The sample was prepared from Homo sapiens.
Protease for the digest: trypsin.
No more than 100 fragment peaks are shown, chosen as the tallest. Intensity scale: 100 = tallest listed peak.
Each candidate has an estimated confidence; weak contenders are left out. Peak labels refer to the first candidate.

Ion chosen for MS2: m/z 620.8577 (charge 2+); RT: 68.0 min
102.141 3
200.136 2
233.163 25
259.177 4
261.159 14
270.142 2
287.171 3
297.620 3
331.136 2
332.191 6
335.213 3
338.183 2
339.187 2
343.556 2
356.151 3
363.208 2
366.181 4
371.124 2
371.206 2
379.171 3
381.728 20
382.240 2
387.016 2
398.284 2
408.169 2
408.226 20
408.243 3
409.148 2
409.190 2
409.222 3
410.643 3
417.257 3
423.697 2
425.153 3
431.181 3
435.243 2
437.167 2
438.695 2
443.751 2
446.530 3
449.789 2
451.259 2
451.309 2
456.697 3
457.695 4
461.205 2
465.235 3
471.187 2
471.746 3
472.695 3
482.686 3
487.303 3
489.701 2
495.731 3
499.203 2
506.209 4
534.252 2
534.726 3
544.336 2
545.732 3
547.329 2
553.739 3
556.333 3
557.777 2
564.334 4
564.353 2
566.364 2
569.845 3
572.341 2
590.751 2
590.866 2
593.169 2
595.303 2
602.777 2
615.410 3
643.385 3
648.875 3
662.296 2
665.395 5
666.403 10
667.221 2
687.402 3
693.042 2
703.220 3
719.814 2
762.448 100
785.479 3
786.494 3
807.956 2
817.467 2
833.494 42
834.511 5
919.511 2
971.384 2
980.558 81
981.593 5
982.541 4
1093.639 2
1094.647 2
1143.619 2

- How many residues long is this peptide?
  It has 10 residues.

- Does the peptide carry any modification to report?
  No, none.

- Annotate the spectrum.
  - y2, 338.183
- y3, 451.259
- y4, 564.353
- y5, 665.395
- y6, 762.448
- y6^2, 381.728
- y7, 833.494
- y8, 980.558
- y9, 1093.639
- y9^2, 547.329
- b2, 261.159
- b3, 408.226
- y7-H2O^2, 408.243
- a2, 233.163
- int. APT, 270.142
- y9 13C, 1094.647

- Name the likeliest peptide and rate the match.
  FLFAPTLIYR [99%]

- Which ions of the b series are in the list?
  b2 and b3.